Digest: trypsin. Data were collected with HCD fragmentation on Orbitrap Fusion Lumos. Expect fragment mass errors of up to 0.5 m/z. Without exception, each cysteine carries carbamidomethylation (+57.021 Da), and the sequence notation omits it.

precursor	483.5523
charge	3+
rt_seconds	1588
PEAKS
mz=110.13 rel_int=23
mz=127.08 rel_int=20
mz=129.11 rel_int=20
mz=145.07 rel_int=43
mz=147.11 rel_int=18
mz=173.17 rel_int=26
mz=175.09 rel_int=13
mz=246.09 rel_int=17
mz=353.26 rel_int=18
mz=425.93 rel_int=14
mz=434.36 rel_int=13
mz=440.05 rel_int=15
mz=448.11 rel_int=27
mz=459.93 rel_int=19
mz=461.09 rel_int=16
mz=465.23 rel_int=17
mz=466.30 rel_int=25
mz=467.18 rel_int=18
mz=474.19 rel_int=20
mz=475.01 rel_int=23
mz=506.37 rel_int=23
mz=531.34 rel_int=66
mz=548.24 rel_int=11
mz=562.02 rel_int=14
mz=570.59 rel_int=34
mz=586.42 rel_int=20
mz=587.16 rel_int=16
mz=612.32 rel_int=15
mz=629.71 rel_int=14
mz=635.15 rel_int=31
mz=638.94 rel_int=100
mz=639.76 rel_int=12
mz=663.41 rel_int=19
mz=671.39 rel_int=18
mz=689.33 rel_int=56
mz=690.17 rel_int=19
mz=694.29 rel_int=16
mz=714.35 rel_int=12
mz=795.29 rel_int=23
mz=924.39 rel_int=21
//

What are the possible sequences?
* ATSQHECSSSQVK | 99%

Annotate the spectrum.
imm H (110.13); y1-18 (129.11); a2 (145.07); y1 (147.11); b2 (173.17); y2 (246.09); y9(2+) (531.34); y5 (548.24); y10-18(2+) (586.42); y6 (635.15); y11(2+) (638.94); y12(2+) (689.33); y7 (795.29); y8 (924.39)

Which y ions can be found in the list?
y1, y2, y5, y6, y7, y8, y9, y11 and y12.